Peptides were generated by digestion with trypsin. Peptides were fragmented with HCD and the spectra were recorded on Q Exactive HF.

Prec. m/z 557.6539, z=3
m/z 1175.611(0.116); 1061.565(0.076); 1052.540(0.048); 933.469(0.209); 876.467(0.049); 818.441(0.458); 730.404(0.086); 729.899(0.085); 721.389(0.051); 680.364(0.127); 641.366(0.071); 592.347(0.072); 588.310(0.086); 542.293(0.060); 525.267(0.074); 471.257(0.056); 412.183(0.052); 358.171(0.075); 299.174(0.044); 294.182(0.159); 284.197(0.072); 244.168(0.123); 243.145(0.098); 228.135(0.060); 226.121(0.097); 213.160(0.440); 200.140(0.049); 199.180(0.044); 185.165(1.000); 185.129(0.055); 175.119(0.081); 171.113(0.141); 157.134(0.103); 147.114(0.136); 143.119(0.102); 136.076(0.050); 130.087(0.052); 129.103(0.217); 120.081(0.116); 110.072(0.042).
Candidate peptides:
- VIVAINKDPEANIFK 99%
Mods: none | Formula: C77H127N19O22 | Monoisotopic mass: 1669.9403 Da | Precursor mass error: -0.3 ppm | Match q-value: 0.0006 | Observed mass: 1669.940 Da | Stretches of unproven order: V1-I2, A4-I5, A11-I13
Annotation:
m/z 1175.611(0.116) (y10); 1061.565(0.076) (y9); 1052.540(0.048) (?); 933.469(0.209) (y8); 876.467(0.049) (?); 818.441(0.458) (y7); 730.404(0.086) (y13²⁺ iso1); 729.899(0.085) (y13²⁺); 721.389(0.051) (y6); 680.364(0.127) (y12²⁺); 641.366(0.071) (?); 592.347(0.072) (y5); 588.310(0.086) (y10²⁺); 542.293(0.060) (?); 525.267(0.074) (int PEANI); 471.257(0.056) (int INKD); 412.183(0.052) (int PEAN); 358.171(0.075) (int NKD); 299.174(0.044) (int AIN); 294.182(0.159) (y2); 284.197(0.072) (int IVA); 244.168(0.123) (?); 243.145(0.098) (int NK); 228.135(0.060) (int IN); 226.121(0.097) (?); 213.160(0.440) (b2); 200.140(0.049) (int IN-CO); 199.180(0.044) (?); 185.165(1.000) (a2); 185.129(0.055) (int AI); 175.119(0.081) (?); 171.113(0.141) (int VA); 157.134(0.103) (int AI-CO); 147.114(0.136) (y1); 143.119(0.102) (int VA-CO); 136.076(0.050) (?); 130.087(0.052) (y1-NH3); 129.103(0.217) (y1-H2O); 120.081(0.116) (immonium F); 110.072(0.042) (?).